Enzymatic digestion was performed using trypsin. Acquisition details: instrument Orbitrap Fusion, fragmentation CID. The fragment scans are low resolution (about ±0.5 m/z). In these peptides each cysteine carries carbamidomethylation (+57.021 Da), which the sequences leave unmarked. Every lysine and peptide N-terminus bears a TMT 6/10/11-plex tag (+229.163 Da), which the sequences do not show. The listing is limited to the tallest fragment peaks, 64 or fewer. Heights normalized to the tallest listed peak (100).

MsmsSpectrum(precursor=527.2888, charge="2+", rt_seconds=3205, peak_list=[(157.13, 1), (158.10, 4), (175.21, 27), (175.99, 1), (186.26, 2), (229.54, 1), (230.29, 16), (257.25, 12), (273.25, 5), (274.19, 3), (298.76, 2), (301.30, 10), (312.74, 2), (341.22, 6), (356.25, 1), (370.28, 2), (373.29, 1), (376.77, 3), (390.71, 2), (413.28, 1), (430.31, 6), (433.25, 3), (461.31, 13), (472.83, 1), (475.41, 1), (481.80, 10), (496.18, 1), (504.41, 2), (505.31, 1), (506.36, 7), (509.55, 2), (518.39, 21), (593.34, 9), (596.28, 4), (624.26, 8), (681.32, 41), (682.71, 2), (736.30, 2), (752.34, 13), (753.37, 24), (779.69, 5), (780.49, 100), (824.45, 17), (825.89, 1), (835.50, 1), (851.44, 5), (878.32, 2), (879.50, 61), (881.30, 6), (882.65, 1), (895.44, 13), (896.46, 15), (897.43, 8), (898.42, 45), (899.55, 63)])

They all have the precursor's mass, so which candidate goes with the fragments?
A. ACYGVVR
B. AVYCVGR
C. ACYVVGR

A fits best. b and y ions matched: 13 for A, 5 for B and 9 for C.

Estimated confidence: firm, 99%
Matched peaks:
ion	m/z
y1-NH3	158.10
y1	175.21
y2-NH3	257.25
a1	273.25
y2	274.19
b1	301.30
y3	373.29
y4	430.31
a2	433.25
b2	461.31
p-H2O++	518.39
y5	593.34
a3	596.28
b3	624.26
b4	681.32
y6	753.37
b5	780.49
a6	851.44
b6	879.50